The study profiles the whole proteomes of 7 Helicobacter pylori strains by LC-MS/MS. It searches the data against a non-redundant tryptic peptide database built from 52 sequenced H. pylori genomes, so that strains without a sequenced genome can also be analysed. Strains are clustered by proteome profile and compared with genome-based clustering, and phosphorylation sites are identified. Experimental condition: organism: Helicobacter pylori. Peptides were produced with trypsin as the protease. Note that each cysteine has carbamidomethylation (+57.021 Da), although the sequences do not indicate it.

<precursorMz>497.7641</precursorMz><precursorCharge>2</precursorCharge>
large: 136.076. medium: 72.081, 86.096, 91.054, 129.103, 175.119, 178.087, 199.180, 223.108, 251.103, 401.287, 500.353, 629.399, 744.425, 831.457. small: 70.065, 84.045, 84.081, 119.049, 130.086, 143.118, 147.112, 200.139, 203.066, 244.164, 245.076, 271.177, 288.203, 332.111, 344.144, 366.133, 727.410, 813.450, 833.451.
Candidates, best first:
* YSDEVIIR	99%
Modifications: none
Calculated monoisotopic mass: 993.5131 Da
Precursor error: +0.5 ppm
Explained intensity: 82%
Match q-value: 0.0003
From protein: Large ribosomal subunit protein uL6 (rplF, P56034)
Protein positions: 163-170
Labelled peaks: 136.076 imm Y, 86.096 imm L/I, 223.108 a2+, 744.425 y6+, 831.457 y7+, 72.081 imm V, 175.119 y1+, 629.399 y5+, 500.353 y4+, 401.287 y3+, 251.103 b2+, 288.203 y2+, 271.177 y2-NH3+, 344.144 internal DEV, 84.045 imm E-H2O, 245.076 internal DE, 203.066 internal SD, 813.450 y7-H2O+, 366.133 b3+, 332.111 internal SDE